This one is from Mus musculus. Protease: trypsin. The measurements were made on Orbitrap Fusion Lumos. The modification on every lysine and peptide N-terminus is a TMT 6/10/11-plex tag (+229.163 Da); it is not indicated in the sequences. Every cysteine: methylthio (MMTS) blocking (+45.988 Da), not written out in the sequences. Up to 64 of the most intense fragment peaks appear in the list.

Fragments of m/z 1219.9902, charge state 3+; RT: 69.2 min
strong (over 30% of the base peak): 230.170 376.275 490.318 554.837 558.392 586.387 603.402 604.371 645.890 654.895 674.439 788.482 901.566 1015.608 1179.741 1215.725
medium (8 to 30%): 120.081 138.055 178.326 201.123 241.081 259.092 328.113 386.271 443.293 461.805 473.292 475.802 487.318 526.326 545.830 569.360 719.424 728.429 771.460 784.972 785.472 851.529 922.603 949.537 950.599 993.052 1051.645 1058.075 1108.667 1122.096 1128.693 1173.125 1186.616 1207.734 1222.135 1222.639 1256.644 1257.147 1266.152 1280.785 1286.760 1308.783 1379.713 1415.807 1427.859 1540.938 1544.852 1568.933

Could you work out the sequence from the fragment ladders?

The 3+ precursor at m/z 1219.9902 corresponds to a neutral mass of 3656.949 Da.

y series read C-terminus first; origin at water plus a proton (19.018):
y1 376.275: +357.257 = K(+229.16)
y2 490.318: +114.043 = N
y3 603.402: +113.084 = L/I
y4 674.439: +71.037 = A
y5 788.482: +114.043 = N
y6 901.566: +113.084 = L/I
y7 1015.608: +114.042 = N
y8 1128.693: +113.085 = L/I
y9 1215.725: +87.032 = S
y10 1286.760: +71.035 = A
y11 1415.807: +129.047 = E
y12 1544.852: +129.045 = E
Going from the last y ion to the whole peptide (MH+): 2113.10 = a gap (residues unknown)

b ions read from the N-terminal end; the starting point is a proton (1.007):
b1 386.271: +385.264 = R with the terminal +229.16
b2 487.318: +101.047 = T
b3 586.387: +99.069 = V
b? 851.529: +265.142 = a gap (residues unknown)
b? 950.599: +99.070 = V
b? 1051.645: +101.046 = T
b? 1108.667: +57.022 = G
b? 1207.734: +99.067 = V
b? 1308.783: +101.049 = T
b? 1568.933: +260.150 = a gap that could be F + L/I

Across the two ladders, b 1568.933 to the complement of y 1544.852: 545.18 = a gap (residues unknown)

What the steps support is RTV<265.142>VTGVT<260.150><545.18>EEASLNLNALNK; they leave the rest open. Leu and Ile weigh the same, so both are written L.

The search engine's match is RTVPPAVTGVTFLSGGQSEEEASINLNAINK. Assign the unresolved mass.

265.142 Da is PPA, whose residues add up to 265.143.
260.150 Da is FL, whose residues add up to 260.152.
545.18 Da is SGGQSE, whose residues add up to 545.208.
The peptide's calculated mass is 3656.978 Da.

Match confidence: fairly high, 90%
Assigned peaks:
immonium F: 120.081
int(TV): 201.123
tag ion: 230.170
int(EE-H2O): 241.081
int(EE): 259.092
y1: 376.275
b1: 386.271
y2-NH3: 473.292
b7++: 475.802
b2: 487.318
y2: 490.318
b8++: 526.326
b9-H2O++: 545.830
b9++: 554.837
a3: 558.392
b3-NH3: 569.360
b3: 586.387
y3: 603.402
b10++: 604.371
b11-H2O++: 645.890
b11++: 654.895
y4: 674.439
b12-H2O++: 719.424
b12++: 728.429
y5-NH3: 771.460
b13++: 784.972
b13++ isotope: 785.472
y5: 788.482
b6: 851.529
y6: 901.566
a7: 922.603
b17++: 949.537
b7: 950.599
b18++: 993.052
y7: 1015.608
b8: 1051.645
b9: 1108.667
b20++: 1122.096
y8: 1128.693
a10: 1179.741
b21++: 1186.616
b10: 1207.734
y9: 1215.725
b22++: 1222.135
b22++ isotope: 1222.639
b23-H2O++: 1256.644
b23-NH3++: 1257.147
a11: 1280.785
y10: 1286.760
b11: 1308.783
y11: 1415.807
a13: 1540.938
y12: 1544.852
b13: 1568.933